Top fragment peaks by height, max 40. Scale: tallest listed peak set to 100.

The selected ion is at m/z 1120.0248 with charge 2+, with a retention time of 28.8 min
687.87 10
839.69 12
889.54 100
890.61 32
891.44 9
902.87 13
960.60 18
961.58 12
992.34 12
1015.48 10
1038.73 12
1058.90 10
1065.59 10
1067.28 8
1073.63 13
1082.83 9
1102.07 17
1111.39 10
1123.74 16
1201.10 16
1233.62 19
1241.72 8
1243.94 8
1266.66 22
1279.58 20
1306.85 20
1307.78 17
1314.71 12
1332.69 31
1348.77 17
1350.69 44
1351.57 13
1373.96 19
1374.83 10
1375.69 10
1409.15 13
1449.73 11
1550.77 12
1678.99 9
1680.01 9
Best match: VISAASC[Carbamidomethyl]TTN[Deamidated]C[Carbamidomethyl]LAPMADTLNK
Confidence in the match: very likely
PTMs: carbamidomethylation on C7, deamidation on N10 and carbamidomethylation on C11 | Formula: C91H155N25O34S3 | Calculated mass: 2238.0330 Da | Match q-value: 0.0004 | Source protein: Glyceraldehyde-3-phosphate dehydrogenase (gap, A0AAC9QQJ1) | Protein positions: 147-167 | Taxon: Eubacterium limosum | Stretches of unproven order: V1-C7, P14-K21
Peak identities:
* 889.54 = y8
* 960.60 = y9
* 1073.63 = y10
* 1233.62 = y11
* 1348.77 = y12
* 1449.73 = y13
* 1550.77 = y14
* 1279.58 = b12
* 1350.69 = b13
* 1332.69 = b13-H2O
* 1111.39 = precursor-H2O++
* 890.61 = y8 isotope
* 961.58 = y9 isotope
* 1351.57 = b13 isotope

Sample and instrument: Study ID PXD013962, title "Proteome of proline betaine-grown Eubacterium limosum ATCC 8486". The sample was obtained from Eubacterium limosum. The sample: strain: ATCC 8486; material: cells; medium: defined medium with 50 mM proline betaine; treatment: growth substrate proline betaine. Peptides were produced with trypsin as the protease. Mass spectrometer: Orbitrap Fusion. Fragment tolerance: 0.5 m/z.